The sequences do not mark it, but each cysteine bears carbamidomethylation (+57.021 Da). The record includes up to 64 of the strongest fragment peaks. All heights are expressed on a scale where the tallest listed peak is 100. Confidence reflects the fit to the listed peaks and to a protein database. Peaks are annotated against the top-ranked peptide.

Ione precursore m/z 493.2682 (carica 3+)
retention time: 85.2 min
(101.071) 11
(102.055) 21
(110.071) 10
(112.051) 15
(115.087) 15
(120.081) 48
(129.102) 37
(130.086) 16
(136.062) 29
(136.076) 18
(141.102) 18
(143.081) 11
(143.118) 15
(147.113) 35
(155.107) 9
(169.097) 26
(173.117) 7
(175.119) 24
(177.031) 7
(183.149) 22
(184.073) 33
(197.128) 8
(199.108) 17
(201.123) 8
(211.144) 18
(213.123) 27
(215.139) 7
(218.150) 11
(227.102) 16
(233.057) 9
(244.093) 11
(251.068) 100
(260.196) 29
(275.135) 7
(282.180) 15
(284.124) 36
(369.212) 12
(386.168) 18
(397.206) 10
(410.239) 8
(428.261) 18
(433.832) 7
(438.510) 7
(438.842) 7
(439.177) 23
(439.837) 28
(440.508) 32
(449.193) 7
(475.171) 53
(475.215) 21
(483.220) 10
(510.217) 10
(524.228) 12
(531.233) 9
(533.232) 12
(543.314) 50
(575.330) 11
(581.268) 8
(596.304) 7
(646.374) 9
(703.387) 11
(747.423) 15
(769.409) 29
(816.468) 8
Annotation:
- y5, 543.31
- y1-H2O, 129.10
- y1, 147.11
- y2, 260.20
- y7, 769.41
- E immonium, 102.06
- b4, 386.17
- y1-NH3, 130.09
- a2, 115.09
- b2, 143.08
- Q immonium, 101.07
- b5, 483.22
- b6, 596.30
Call: AADQPLLPEPADIK
Confidence in the match: 0.99
Modified residues: none | Elemental formula: C66H108N16O22 | Theoretical neutral mass: 1476.7824 Da | Matched intensity: 24% | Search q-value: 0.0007 | Precursor neutral mass: 1476.783 Da | Residues the ladder does not order: D3-Q4, P8-E9, P10-D12

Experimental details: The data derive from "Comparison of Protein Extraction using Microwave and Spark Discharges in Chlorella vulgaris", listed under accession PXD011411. Sampled organism(s): Chlorella vulgaris. The digest was prepared with trypsin. Fragmentation: HCD; instrument: Q Exactive.